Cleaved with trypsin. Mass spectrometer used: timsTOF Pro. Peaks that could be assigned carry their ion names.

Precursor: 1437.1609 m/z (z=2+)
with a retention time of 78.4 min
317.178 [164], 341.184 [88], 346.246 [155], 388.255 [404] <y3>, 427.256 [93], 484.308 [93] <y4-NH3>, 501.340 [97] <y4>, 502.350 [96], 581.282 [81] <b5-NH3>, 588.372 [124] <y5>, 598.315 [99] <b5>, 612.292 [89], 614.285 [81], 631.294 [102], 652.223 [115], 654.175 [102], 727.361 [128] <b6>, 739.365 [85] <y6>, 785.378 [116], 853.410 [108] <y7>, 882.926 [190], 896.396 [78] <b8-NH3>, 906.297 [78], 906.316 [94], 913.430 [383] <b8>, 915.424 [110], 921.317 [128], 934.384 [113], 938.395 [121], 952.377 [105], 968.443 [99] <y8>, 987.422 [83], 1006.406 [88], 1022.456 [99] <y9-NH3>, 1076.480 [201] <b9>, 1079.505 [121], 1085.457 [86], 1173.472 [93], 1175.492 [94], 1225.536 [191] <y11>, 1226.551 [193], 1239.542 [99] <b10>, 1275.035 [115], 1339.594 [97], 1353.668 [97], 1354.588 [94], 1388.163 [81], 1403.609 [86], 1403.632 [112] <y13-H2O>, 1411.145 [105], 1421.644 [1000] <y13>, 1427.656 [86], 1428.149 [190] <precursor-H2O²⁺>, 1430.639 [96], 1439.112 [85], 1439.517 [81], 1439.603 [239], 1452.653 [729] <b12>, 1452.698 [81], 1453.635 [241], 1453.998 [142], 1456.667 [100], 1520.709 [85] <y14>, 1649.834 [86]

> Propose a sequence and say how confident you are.
LLNQEEGEYYNVPVADADNC[+47.9847]SLLQK (0.90)

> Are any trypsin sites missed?
No.

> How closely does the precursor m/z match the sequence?
The error is 0.0 ppm relative to the theoretical m/z of 1437.1609.